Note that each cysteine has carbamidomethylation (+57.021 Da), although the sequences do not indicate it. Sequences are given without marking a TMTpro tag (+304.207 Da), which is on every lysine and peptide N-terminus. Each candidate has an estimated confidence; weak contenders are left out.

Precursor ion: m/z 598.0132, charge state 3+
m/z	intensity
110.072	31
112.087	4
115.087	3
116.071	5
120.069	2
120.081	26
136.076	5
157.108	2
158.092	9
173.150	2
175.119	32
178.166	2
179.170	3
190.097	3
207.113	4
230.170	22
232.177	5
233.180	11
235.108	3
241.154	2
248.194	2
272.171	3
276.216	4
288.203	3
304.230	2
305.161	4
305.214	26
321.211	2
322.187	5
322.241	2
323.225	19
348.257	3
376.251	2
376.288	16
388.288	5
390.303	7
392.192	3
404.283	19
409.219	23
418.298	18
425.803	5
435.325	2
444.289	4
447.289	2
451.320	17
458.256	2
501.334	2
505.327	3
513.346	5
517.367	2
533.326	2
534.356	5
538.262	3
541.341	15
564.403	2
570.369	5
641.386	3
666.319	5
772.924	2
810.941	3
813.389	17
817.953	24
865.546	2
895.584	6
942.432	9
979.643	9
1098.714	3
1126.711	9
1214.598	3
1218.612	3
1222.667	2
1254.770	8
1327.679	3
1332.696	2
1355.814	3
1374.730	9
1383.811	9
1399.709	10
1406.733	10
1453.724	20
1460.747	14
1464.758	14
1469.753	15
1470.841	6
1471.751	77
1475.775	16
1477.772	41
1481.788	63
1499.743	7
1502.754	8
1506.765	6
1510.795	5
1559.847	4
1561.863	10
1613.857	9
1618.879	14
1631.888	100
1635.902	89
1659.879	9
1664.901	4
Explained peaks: y1 +R = 175.12; y2 +F = 322.19; y3 +S = 409.22; y4 +E = 538.26; y5 +Q = 666.32; y6 +F = 813.39; y7 +E = 942.43; y8 +K = 1374.73; b1 +L = 418.30; b2^2 +K = 425.80; b3 +E = 979.64; b4 +F = 1126.71; b5 +Q = 1254.77; b6 +E = 1383.81; b7 +S = 1470.84; y1-18 = 157.11; y1-17 = 158.09; y2-17 = 305.16; y3-17 = 392.19; a1 = 390.30; a4 = 1098.71; a6 = 1355.81; immonium R-17 = 112.09; immonium F = 120.08; whole tag = 305.21
Hits:
#1 LKEFQESFR [99%]
Calculated mass: 1791.0176 Da
Error: +0.1 ppm
Intensity explained: 23%
Backbone bonds with an ion: 8 of 8
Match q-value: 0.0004
Protein match: Microtubule-actin cross-linking factor 1 isoform X1 (MACF1, A0A9F2QZF6)
Protein positions: 4820-4828
Protein's organism: Python bivittatus
Precursor neutral mass: 1791.018 Da
Residues whose order the peaks leave open: none

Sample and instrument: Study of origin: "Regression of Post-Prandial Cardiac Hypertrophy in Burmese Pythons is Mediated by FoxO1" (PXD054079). The sample was prepared from Python bivittatus. Protease for the digest: trypsin. Instrument for these spectra: Q Exactive HF-X. Fragments with a clear isotope pattern were recalculated as singly charged ions.